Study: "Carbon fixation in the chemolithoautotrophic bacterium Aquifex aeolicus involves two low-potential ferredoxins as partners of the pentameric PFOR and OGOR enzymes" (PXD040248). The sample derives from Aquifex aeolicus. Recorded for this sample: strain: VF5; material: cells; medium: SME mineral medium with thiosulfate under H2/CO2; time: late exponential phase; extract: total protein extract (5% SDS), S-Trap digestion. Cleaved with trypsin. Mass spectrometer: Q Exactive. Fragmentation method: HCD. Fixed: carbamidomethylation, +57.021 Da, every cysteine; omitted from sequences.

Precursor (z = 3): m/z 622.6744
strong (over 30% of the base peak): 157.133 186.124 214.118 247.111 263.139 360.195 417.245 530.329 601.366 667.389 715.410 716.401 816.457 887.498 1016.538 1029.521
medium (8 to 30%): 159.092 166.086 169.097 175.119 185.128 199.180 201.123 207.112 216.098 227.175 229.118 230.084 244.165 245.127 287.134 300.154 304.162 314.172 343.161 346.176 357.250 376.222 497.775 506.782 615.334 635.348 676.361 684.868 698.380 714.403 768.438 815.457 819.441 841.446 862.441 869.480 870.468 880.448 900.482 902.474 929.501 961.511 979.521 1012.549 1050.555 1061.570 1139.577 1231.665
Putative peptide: ALDVVHGSTVATNALLER
Estimated probability: 99%
Close rivals: -
Formula: C80H136N24O27; Error: +0.4 ppm; Intensity explained: 37%; Bonds covered: 13 of 17; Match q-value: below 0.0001; From protein: N-methylhydantoinase A (hyuA, O66925); Taxon: Aquifex aeolicus; Measured neutral mass: 1865.001 Da; Order not shown by the fragments: A1-L2, G7-T9
Assignments: 157.13 [a2], 175.12 [y1], 185.13 [b2], 287.13 [y2-NH3], 300.15 [b3], 304.16 [y2], 314.17 [internal-DVV], 417.25 [y3], 530.33 [y4], 601.37 [y5], 635.35 [b6], 684.87 [y13++], 698.38 [y6-NH3], 715.41 [y6], 816.46 [y7], 841.45 [y16++], 862.44 [b9-H2O], 869.48 [y8-H2O], 870.47 [y8-NH3], 880.45 [b9], 887.50 [y8], 961.51 [b10-H2O], 979.52 [b10], 1050.56 [b11], 1231.67 [y12]